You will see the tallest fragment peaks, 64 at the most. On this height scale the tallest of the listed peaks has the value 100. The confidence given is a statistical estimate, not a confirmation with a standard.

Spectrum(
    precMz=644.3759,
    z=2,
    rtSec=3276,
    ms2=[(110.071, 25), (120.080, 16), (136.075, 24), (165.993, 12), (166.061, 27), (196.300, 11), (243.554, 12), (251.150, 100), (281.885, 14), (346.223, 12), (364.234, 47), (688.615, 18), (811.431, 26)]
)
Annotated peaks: y7 = 811.431, b2 +LH = 251.150, b3 +L = 364.234, b3-H2O = 346.223, Imm-H = 110.071, Imm-F = 120.080, Imm-Y = 136.075
First choice: LHLIPSGIFYK
Est. probability: 0.90
Next best: none
Mods: none; Calculated mass: 1286.7387 Da; Precursor error: -1.1 ppm; Intensity explained: 73%; Bond coverage: 3 of 10; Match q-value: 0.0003; Source protein: Adenylosuccinate synthetase (purA, A0AAP3YDL7); Protein positions: 52-62; Species: Bacillus amyloliquefaciens; Neutral mass: 1286.737 Da; Order not shown by the fragments: L1-H2, P5-K11

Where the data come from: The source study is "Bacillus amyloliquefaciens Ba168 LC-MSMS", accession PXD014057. In terms of species, the sample is from Bacillus amyloliquefaciens. The proteins had been digested by trypsin. Note that the instrument was Q Exactive.